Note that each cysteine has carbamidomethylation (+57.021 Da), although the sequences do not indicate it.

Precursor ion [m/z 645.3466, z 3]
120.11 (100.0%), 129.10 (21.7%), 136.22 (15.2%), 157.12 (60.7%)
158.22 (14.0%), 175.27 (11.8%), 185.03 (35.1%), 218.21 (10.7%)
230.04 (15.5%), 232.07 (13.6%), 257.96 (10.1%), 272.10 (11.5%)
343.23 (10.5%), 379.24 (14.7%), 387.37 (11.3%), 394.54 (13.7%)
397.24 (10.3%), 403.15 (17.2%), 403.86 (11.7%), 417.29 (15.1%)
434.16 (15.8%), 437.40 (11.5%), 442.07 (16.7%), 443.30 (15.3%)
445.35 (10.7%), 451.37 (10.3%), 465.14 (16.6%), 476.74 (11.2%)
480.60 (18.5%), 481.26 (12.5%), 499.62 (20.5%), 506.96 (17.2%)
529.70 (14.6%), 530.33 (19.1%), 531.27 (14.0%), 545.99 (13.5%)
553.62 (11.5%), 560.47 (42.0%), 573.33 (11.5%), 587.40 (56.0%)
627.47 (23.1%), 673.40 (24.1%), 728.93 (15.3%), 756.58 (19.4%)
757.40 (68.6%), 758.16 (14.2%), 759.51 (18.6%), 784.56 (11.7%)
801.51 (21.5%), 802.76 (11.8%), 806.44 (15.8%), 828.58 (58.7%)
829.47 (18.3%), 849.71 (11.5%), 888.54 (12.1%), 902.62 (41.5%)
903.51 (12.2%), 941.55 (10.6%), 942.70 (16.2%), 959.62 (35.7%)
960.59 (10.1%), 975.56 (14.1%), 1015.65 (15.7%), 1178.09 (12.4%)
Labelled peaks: {"175.27": "y1 +R", "232.07": "y2 +G", "417.29": "y4 +NA", "530.33": "y5 +I", "587.40": "y6 +G", "757.40": "y8 +IG", "828.58": "y9 +A", "975.56": "y10 +F", "185.03": "b2 +AL", "272.10": "b3 +S", "888.54": "b9", "959.62": "b10 +A", "480.60": "b10^2", "759.51": "b16^2", "573.33": "b6-17", "941.55": "b10-18", "157.12": "a2 or y1-18", "120.11": "imm. F", "829.47": "y9 isotope", "960.59": "b10 isotope"}
Putative peptide: ALSFNGLANAFAIGGINAGR [secure]
Mods: none; Molecular formula: C86H136N26O25; Theoretical neutral mass: 1933.0170 Da; Intensity explained: 46%; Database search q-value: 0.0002; Residues the ladder does not order: A1-L2, F4-N9, I13-G14, N17-A18

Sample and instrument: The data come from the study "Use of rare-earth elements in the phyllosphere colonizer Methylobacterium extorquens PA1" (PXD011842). The sample derives from Methylorubrum extorquens PA1. Conditions of this sample: strain: PA1; material: bacterial cells. Proteins were proteolysed with trypsin. The peptide ions were fragmented by HCD; the mass spectrometer was Orbitrap Fusion. MS2 resolution: low (0.5 m/z tolerance).